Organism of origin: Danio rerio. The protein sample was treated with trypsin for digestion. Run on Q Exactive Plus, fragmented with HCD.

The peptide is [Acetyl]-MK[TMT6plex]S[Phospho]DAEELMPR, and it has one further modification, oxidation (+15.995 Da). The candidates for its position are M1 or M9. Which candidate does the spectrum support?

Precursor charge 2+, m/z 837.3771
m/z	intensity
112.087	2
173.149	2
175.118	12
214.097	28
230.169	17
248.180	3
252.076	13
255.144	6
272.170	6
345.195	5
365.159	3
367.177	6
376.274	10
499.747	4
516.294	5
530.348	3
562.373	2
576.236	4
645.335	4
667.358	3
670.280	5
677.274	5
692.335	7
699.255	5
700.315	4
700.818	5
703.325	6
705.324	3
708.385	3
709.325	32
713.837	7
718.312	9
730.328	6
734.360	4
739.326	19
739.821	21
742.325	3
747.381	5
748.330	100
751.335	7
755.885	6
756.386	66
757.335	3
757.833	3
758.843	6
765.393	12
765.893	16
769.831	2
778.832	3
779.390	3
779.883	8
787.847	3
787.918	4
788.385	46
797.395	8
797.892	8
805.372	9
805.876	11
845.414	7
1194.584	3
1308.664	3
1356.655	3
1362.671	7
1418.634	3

Modified at M1: [Acetyl]-M[Oxidation]K[TMT6plex]S[Phospho]DAEELMPR. The observation of y4 at 516.294, y5 at 645.335 and y7 at 845.414 is consistent with M1 and inconsistent with M9.

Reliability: confident
Ion assignments:
p-H3PO4^2	788.385
whole tag	230.169
y1	175.118
p-CH4SO^2 13C	805.876
p-CH4SO^2	805.372
y7	845.414
y2	272.170
y2-NH3	255.144
y4	516.294
y5	645.335
imm(R-NH3)	112.087